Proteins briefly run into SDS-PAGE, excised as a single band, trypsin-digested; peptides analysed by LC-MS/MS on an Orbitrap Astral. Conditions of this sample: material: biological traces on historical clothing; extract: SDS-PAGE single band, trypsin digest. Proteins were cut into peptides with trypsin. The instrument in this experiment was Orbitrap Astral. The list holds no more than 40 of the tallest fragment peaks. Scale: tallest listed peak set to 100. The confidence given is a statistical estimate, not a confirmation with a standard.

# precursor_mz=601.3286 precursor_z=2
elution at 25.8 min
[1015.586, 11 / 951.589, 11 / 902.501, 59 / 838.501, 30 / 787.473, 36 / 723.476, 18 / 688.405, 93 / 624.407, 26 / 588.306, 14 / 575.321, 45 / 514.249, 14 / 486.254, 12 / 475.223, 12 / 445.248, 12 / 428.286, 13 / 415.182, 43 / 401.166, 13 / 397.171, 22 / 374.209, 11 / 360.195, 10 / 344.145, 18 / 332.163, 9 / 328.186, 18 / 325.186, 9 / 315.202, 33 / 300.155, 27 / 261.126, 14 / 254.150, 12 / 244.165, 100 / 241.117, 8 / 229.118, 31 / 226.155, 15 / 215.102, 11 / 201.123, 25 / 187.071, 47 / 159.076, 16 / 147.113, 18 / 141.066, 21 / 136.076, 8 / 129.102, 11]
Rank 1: ADLDVIM(ox)IAPK
Reliability: 0.99
Competing matches: none in contention
Modifications: oxidation on M7; Chemical formula: C53H92N12O17S; Calculated monoisotopic mass: 1200.6424 Da; Precursor error: +0.2 ppm; Intensity explained: 91%; Bond coverage: 9 of 10; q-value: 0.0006; Measured neutral mass: 1200.643 Da; Residues the ladder does not order: A1-D2
Explained peaks:
  129.102 y1-18
  147.113 y1
  159.076 a2
  187.071 b2
  201.123 internal DL-28
  215.102 internal DV
  226.155 y2-18
  229.118 internal DL
  244.165 y2
  261.126 internal IM(ox)
  300.155 b3
  315.202 y3
  328.186 internal LDV
  332.163 internal M(ox)IA
  344.145 internal DLD
  360.195 internal VIM(ox)
  374.209 internal IM(ox)I
  397.171 b4-18
  415.182 b4
  428.286 y4
  445.248 internal IM(ox)IA
  475.223 internal DVIM(ox)
  486.254 a5
  514.249 b5
  575.321 y5
  624.407 y6-64
  688.405 y6
  723.476 y7-64
  787.473 y7
  838.501 y8-64
  902.501 y8
  951.589 y9-64
  1015.586 y9